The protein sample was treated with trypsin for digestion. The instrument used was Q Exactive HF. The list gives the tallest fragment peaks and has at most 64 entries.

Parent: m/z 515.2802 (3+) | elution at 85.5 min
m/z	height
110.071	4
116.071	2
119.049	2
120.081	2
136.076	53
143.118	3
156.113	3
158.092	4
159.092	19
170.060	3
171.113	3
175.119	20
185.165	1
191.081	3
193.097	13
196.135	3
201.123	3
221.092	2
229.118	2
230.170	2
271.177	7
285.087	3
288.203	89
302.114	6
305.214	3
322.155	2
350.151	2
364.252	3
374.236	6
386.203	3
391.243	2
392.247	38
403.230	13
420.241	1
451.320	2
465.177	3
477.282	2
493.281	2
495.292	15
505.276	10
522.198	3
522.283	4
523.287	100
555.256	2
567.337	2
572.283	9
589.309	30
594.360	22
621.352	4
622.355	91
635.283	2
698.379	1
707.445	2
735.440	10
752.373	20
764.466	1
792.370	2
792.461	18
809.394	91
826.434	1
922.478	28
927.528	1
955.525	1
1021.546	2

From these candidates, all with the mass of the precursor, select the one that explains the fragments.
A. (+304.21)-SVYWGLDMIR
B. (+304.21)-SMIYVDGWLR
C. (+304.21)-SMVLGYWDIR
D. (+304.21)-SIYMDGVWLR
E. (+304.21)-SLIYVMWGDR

Final answer: C, (+304.21)-SMVLGYWDIR. b and y ions matched: 3 for A, 5 for B, 14 for C, 3 for D and 2 for E.

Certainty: confident, 99%
Explained peaks: 523.287 (b_2), 809.394 (y_6), 622.355 (b_3), 288.203 (y_2), 136.076 (imm(Y)), 392.247 (b_1), 589.309 (y_4), 922.478 (y_7), 594.360 (a_3), 752.373 (y_5), 175.119 (y_1), 159.092 (imm(W)), 792.461 (b_5), 495.292 (a_2), 193.097 (GY-CO internal), 403.230 (y_3), 735.440 (b_4), 505.276 (b_2-H2O), 572.283 (y_4-NH3), 271.177 (y_2-NH3), 302.114 (WD internal), 158.092 (y_1-NH3), 522.198 (GYWD internal), 386.203 (y_3-NH3), 201.123 (DI-CO internal), 305.214 (whole tag), 143.118 (LG-CO internal), 364.252 (a_1), 171.113 (LG internal), 465.177 (YWD internal), 792.370 (y_6-NH3), 322.155 (YW-CO internal), 221.092 (GY internal), 707.445 (a_4), 350.151 (YW internal), 1021.546 (y_8), 229.118 (DI internal), 927.528 (a_6), 764.466 (a_5), 955.525 (b_6)